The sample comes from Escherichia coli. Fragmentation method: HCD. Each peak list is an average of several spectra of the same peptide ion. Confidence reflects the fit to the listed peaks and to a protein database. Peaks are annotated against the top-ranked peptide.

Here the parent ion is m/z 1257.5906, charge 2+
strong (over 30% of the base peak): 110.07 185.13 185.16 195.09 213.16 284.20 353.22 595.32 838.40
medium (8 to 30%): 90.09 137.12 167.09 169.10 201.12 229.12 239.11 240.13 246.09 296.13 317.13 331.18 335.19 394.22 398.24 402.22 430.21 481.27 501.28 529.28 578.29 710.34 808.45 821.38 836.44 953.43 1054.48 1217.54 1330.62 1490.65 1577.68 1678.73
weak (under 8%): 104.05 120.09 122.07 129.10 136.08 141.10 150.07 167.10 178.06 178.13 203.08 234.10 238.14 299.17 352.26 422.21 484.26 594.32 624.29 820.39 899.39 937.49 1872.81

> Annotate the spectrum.
185.13 y1 | 353.22 y3 | 481.27 y4 | 595.32 y5 | 710.34 y6 | 838.40 y7 | 953.43 y8 | 1054.48 y9 | 1217.54 y10 | 1330.62 y11 | 1490.65 y12 | 1577.68 y13 | 1678.73 y14 | 1872.81 y16 | 213.16 b2 | 284.20 b3 | 529.28 b6 | 836.44 b9 | 937.49 b10 | 578.29 y5-NH3 | 820.39 y7-H2O | 821.38 y7-NH3 | 899.39 y15-H2O++ | 185.16 a2 | 501.28 a6 | 808.45 a9 | 141.10 internal-PA-CO | 167.09 internal-GH-CO | 169.10 internal-PA | 195.09 internal-GH | 203.08 internal-AM | 239.11 internal-HT | 246.09 internal-MGG | 296.13 internal-GHT | 317.13 internal-AMGG | 104.05 Imm-M | 110.07 Imm-H | 136.08 Imm-Y

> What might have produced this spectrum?
- LVAMGGIGHTSC(cam)LYTDQDNQPAR(+10) [99%]

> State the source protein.
Bifunctional aldehyde-alcohol dehydrogenase AdhE (adhE, P0A9Q7), residues 359 to 381.

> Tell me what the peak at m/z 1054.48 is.
Ion y9 is the peak at m/z 1054.48: the last 9 residues (TDQDNQPAR), charge 1+.